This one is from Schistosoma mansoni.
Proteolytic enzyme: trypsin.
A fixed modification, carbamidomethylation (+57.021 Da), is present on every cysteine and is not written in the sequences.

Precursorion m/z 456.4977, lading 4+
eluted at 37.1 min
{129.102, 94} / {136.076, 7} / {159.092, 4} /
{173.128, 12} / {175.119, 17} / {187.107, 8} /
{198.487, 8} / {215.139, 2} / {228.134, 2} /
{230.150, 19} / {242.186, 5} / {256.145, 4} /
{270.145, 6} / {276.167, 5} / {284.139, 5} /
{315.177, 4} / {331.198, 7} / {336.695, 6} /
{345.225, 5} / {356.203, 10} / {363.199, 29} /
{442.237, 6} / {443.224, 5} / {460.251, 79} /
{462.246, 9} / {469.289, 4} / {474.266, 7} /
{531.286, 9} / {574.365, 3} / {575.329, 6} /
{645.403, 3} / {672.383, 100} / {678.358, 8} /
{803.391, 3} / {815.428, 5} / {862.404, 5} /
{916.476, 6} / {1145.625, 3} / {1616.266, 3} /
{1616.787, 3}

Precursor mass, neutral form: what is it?
The value is 1821.962 Da, the product of (m/z − 1.00728) and 4.

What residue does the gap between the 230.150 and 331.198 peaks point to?
The match is threonine (T): gap 101.048, residue mass 101.048.

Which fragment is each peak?
175.119,y1
276.167,y2
363.199,y3
460.251,y4
531.286,y5
678.358,y6
230.150,b2
331.198,b3
1145.625,b10
442.237,y4-H2O
443.224,y4-NH3
136.076,imm(Y)

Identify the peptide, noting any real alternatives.
- TKTPDKPYTIFAPSTR (confident, 99%)